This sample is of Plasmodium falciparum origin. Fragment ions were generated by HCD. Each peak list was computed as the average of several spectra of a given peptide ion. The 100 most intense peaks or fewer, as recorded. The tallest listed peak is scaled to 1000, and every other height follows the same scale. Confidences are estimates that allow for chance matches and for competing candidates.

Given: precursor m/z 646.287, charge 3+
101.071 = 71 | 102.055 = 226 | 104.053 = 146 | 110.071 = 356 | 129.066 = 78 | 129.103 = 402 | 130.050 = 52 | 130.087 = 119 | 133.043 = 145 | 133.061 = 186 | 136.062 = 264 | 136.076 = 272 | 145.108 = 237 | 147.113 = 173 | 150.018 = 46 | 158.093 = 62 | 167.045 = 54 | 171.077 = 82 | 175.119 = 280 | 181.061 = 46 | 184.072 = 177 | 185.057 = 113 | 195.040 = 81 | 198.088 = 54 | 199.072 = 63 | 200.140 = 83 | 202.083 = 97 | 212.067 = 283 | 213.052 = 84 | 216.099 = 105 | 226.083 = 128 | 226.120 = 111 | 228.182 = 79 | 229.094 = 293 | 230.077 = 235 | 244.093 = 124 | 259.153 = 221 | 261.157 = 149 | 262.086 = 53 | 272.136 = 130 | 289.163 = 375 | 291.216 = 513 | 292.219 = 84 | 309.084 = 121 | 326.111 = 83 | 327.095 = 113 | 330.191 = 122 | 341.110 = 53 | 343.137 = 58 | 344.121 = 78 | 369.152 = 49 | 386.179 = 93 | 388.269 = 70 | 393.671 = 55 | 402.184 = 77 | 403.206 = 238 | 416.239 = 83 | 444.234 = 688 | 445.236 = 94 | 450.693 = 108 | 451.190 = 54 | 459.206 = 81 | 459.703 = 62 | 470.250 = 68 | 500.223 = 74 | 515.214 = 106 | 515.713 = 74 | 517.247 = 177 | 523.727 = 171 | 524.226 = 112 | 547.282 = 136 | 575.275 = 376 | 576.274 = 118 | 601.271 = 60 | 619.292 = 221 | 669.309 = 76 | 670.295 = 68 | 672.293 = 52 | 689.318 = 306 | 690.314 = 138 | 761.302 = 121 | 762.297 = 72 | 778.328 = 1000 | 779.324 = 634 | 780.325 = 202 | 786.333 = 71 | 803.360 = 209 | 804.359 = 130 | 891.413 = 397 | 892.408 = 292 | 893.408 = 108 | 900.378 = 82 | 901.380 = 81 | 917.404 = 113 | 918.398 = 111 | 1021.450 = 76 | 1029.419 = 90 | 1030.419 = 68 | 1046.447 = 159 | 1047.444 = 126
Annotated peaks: 175.119 -> y1, 289.163 -> y2, 403.206 -> y3, 517.247 -> y4, 778.328 -> y6, 891.413 -> y7, 259.153 -> b1, 330.191 -> b2, 444.234 -> b3, 575.275 -> b4, 689.318 -> b5, 803.360 -> b6, 917.404 -> b7, 1046.447 -> b8, 158.093 -> y1-17, 272.136 -> y2-17, 386.179 -> y3-17, 500.223 -> y4-17, 601.271 -> y5-17, 761.302 -> y6-17, 672.293 -> b5-17, 786.333 -> b6-17, 900.378 -> b7-17, 1029.419 -> b8-17, 416.239 -> a3, 547.282 -> a4, 198.088 -> internal-TN-18, 216.099 -> internal-TN, 226.083 -> internal-NE-18, 229.094 -> internal-NN, 244.093 -> internal-NE, 262.086 -> internal-C[+57.0215]T, 343.137 -> internal-NNN, 102.055 -> immonium E, 104.053 -> immonium M, 133.043 -> immonium C(cam), 145.108 -> cleaved tag, 445.236 -> b3 M+1, 576.274 -> b4 M+1, 690.314 -> b5 M+1, 762.297 -> y6-17 M+1, 779.324 -> y6 M+1, 780.325 -> y6 M+2, 804.359 -> b6 M+1, 892.408 -> y7 M+1, 893.408 -> y7 M+2, 901.380 -> b7-17 M+1, 918.398 -> b7 M+1, 1030.419 -> b8-17 M+1, 1047.444 -> b8 M+1
Proposed sequence: [+144.1021]-NANMNNNEIC[+57.0215]TNNNR
How sure: very high, 99%
Next best: none
Formula: C70[13C]3H121N28[15N]O29S2
Share of listed intensity explained: 60%
Bond coverage: 13 of 14
Residues whose order the peaks leave open: C10-T11